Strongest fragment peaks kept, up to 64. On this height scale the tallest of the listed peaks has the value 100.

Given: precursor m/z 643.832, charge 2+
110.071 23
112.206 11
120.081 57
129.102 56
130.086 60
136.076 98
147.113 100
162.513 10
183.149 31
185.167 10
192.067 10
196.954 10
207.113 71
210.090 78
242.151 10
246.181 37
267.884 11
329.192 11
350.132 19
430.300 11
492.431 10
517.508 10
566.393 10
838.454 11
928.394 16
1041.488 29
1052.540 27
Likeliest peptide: AYDVSEAVALVK + a sodium ion in place of a proton (+21.982 Da) (site open) (probable, 90%)
Source protein: Large ribosomal subunit protein uL1 (rplA, Q06797) | Residues: 20-31 | Organism: Bacillus subtilis | Precursor neutral mass: 1285.649 Da
Assignments:
- y_1+, 147.113
- y_2+, 246.181
- y_4+, 430.300
- y_8+, 838.454
- y_10+, 1052.540
- b_3+, 350.132
- b_9+, 928.394
- b_10+, 1041.488
- y_1-H2O+, 129.102
- y_1-NH3+, 130.086
- a_2+, 207.113
- int AVA, 242.151
- Imm-Y, 136.076

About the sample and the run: Organism(s): Bacillus subtilis subsp. subtilis str. 168. The sample: strain: 168. The digestion used trypsin. Mass spectrometer: Q Exactive.